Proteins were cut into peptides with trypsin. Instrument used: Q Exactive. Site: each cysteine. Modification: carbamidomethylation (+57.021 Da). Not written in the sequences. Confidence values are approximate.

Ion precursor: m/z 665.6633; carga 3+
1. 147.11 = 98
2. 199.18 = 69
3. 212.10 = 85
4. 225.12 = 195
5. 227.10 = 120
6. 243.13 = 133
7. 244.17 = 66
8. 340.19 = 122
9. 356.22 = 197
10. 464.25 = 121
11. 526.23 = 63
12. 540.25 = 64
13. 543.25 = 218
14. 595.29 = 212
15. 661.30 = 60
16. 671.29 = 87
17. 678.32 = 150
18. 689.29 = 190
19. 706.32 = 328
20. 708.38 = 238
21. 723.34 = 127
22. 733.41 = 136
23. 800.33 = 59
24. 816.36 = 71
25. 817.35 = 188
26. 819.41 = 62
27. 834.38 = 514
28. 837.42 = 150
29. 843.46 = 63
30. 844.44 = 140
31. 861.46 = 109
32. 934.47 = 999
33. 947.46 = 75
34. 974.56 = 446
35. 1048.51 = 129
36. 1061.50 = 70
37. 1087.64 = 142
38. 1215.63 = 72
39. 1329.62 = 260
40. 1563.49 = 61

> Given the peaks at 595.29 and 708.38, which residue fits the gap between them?
The step is 113.09; leucine or isoleucine (L/I) has residue mass 113.08 and matches it.

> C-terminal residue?
Lysine (K)

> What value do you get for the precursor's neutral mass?
Mass (neutral) 1993.968 Da, computed as (m/z − 1.00728) × 3.

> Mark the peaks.
- y1 +K, 147.11
- y4 +SMV, 464.25
- y5 +M, 595.29
- y6 +I, 708.38
- y7 +E, 837.42
- y8 +P, 934.47
- y9 +N, 1048.51
- b5, 543.25
- b6 +Y, 706.32
- b7 +Q, 834.38
- b8 +I, 947.46
- b9 +N, 1061.50
- y7-H2O, 819.41
- b5-NH3, 526.23
- b6-NH3, 689.29
- b7-H2O, 816.36
- b7-NH3, 817.35
- a6, 678.32
- int NP, 212.10
- int EI-H2O, 225.12
- int PE, 227.10
- int EI, 243.13
- int PEI, 340.19

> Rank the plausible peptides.
KQDNGYQINPEIMSMVK
Certainty: 99%
Other possibilities: none

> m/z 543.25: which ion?
It is b5 at m/z 543.25: the first 5 residues (KQDNG), charge 1+.

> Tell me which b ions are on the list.
b5, b6, b7, b8 and b9.

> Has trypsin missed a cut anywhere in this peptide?
It contains 1, located after K1.